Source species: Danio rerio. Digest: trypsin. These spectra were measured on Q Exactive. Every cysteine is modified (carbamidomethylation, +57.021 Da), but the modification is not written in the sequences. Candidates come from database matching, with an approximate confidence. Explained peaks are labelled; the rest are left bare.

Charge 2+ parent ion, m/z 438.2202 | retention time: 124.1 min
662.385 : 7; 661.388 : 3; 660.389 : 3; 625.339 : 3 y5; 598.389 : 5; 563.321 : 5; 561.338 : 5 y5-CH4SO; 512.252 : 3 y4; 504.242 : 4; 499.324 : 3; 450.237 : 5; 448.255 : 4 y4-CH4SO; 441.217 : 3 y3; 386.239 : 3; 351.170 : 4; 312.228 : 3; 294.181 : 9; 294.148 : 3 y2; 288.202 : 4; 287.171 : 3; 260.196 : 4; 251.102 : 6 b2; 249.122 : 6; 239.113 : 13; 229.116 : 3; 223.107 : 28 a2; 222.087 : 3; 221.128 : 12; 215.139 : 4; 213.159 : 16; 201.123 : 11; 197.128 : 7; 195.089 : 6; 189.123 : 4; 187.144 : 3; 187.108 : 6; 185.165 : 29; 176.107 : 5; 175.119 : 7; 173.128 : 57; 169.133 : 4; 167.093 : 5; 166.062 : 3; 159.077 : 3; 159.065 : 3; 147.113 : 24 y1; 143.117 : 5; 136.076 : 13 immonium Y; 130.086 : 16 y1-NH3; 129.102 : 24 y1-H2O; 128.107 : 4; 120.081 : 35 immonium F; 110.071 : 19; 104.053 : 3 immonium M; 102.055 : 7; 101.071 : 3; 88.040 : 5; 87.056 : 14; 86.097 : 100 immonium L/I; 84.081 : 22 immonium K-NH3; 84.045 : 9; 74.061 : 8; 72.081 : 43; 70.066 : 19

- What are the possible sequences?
  SYLAFM[Oxidation]K, 99%
Probable co-eluting peptide: VLVLVM[Oxidation]GK (2+), giving b2 (213.159) | b3 (312.228) | y3 (351.170) | y4 (450.237) | y5 (563.321) | y6 (662.385)